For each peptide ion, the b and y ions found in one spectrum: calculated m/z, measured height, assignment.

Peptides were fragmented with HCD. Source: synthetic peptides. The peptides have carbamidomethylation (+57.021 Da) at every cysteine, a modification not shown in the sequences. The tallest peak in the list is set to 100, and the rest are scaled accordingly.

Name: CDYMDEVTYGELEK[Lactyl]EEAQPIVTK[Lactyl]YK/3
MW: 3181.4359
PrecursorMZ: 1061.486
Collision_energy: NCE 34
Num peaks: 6
147.11 79 y1
310.18 28 y2
510.29 30 y3
611.34 51 y4
710.41 35 y5
920.55 100 y7

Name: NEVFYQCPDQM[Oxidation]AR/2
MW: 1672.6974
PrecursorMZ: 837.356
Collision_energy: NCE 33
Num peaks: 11
175.12 26 y1
244.09 100 b2
246.16 9 y2
343.16 87 b3
367.17 2 y6(2+)
393.19 4 y3
490.23 10 b4
521.25 16 y4
636.28 3 y5
733.33 45 y6
1153.46 4 b9

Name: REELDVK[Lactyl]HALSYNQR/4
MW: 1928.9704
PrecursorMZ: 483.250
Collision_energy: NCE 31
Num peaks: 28
152.09 1 y2(2+)
175.12 100 y1
286.15 19 b2
290.65 8 y4(2+)
303.18 37 y2
322.16 2 b5(2+)
330.17 3 y8(3+)
384.20 17 b9(3+)
415.19 73 b3
417.22 73 y3
471.75 3 b7(2+)
494.75 10 y8(2+)
505.26 13 b12(3+)
528.28 37 b4
575.80 33 b9(2+)
594.81 45 y9(2+)
632.34 35 b10(2+)
643.30 49 b5
644.34 15 y10(2+)
667.32 18 y5
675.85 17 b11(2+)
701.86 17 y11(2+)
742.37 36 b6
758.40 3 y12(2+)
780.40 20 y6
851.44 35 y7
942.49 4 b7
988.50 2 y8

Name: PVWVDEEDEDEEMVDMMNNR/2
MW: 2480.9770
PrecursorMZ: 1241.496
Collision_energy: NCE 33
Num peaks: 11
175.12 66 y1
197.13 100 b2
383.21 86 b3
403.20 31 y3
665.29 75 y5
1010.42 33 y8
1268.51 51 y10
1383.53 35 y11
1512.58 37 y12
1627.60 46 y13
1885.69 31 y15

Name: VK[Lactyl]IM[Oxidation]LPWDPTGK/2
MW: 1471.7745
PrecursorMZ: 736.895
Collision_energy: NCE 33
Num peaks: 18
147.11 6 y1
204.13 11 y2
300.19 77 b2
305.18 7 y3
400.70 2 y7(2+)
402.23 93 y4
413.28 21 b3
517.26 19 y5
560.31 17 b4
587.30 1 y10(2+)
673.40 6 b5
687.36 1 y11(2+)
703.34 6 y6
800.39 100 y7
913.48 30 y8
1060.51 28 y9
1173.60 33 y10
1373.71 2 y11